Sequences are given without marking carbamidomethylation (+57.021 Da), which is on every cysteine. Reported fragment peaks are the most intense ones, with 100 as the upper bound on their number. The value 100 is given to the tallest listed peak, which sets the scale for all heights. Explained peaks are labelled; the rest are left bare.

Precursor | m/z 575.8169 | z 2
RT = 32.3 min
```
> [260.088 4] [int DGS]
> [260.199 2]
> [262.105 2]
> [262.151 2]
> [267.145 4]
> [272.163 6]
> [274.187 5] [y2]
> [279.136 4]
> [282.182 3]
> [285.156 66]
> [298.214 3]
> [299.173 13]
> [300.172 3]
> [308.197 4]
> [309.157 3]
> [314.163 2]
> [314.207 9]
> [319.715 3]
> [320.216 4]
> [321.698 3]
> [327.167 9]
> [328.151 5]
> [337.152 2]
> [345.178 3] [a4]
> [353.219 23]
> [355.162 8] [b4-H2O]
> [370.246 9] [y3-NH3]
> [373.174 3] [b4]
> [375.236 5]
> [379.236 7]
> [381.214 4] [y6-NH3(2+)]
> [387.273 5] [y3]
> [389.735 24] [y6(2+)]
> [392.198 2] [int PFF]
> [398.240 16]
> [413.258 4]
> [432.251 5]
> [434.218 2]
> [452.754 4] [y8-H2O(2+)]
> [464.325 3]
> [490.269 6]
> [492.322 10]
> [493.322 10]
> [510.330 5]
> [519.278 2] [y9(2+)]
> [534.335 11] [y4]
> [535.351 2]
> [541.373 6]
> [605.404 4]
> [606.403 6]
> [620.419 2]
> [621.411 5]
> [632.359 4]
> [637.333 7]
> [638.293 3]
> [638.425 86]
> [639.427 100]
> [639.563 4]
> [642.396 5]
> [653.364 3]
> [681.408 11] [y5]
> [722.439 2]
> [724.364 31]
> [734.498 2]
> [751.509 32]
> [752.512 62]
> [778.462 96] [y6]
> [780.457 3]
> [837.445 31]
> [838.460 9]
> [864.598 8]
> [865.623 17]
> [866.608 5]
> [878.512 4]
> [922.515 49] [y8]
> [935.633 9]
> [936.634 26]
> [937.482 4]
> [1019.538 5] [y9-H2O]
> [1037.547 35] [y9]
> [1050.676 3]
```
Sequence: LDGSPFFIVR
Conf.: confident
Next best: -
Molecular formula: C55H83N13O14; Theoretical neutral mass: 1149.6182 Da; Intensity explained: 28%; Bonds covered: 7 of 9; Source protein: Mixed type I polyketide synthase-peptide synthetase (MXAN_3933, Q1D5G0); Position in protein: 3379-3388; Protein's organism: Myxococcus xanthus; Residues the ladder does not order: G3-S4, V9-R10
Likely interfering peptide: VNAIIPPLALK/2 at m/z 574.87, with 260.20 y2 | 285.16 b3 | 398.24 b4 | 541.37 y5 | 638.43 y6 | 751.51 y7 | 864.60 y8 | 935.63 y9

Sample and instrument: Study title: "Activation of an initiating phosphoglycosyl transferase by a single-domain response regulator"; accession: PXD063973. Sample source (organism): Myxococcus xanthus DK 1622. Sample details: strain: DK1622 background; material: cells. The proteins were cleaved with trypsin. The measurements used Orbitrap Exploris 480 as the mass spectrometer and HCD for fragmentation.